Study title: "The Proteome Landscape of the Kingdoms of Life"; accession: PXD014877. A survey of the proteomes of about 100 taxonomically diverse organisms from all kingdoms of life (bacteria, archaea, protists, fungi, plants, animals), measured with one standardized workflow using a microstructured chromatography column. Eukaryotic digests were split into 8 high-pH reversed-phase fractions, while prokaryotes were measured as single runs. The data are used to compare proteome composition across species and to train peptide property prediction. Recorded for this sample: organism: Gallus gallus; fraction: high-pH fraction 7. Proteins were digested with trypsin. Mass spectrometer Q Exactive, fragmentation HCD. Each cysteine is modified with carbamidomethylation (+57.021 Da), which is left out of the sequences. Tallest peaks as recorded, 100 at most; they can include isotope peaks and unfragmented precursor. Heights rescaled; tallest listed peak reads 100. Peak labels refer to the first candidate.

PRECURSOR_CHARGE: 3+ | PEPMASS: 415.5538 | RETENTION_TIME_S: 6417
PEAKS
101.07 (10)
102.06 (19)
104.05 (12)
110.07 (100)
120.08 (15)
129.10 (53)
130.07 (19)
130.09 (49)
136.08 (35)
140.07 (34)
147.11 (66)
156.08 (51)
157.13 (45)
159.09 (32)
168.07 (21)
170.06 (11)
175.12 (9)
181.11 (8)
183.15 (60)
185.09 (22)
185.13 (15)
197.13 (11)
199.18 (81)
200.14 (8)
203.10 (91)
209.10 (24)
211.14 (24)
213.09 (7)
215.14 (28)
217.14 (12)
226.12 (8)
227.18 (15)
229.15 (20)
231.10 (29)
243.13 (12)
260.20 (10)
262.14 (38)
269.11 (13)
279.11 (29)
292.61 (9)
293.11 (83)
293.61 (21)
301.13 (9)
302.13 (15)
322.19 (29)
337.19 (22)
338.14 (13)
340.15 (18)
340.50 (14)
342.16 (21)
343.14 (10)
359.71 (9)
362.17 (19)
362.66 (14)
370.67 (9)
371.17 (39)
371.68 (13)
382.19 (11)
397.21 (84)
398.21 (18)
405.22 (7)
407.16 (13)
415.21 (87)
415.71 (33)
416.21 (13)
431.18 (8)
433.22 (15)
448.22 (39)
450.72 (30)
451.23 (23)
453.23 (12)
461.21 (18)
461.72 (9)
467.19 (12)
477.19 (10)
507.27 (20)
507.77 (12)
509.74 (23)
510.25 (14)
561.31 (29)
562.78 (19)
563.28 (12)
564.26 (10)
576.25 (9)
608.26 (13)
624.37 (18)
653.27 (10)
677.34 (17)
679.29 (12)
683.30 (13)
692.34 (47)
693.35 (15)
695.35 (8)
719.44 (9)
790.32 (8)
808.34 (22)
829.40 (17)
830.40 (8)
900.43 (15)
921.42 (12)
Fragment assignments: 102.06 [E immonium], 110.07 [H immonium], 156.08 [y1+], 159.09 [W immonium], 199.18 [a2+], 227.18 [b2+], 338.14 [int. EAH], 340.15 [y5++], 342.16 [y2+], 451.23 [int. LEAH], 461.21 [y7++], 461.72 [y7++ isotope], 467.19 [int. EAHE], 509.74 [y8++], 510.25 [y8++ isotope], 608.26 [y4+], 679.29 [y5+], 790.32 [y6-H2O+], 808.34 [y6+], 921.42 [y7+]
Proposed peptides: {"LLPLEAHEWH": "98%"}
Modifications: none
Formula: C59H85N15O15
Theoretical neutral mass: 1243.6350 Da
Explained intensity: 22%
From protein: Aprataxin and PNKP like factor (APLF, A0A8V0Z417)
Position in protein: 107-116
Protein's organism: Gallus gallus
Termini: one end was not made by the enzyme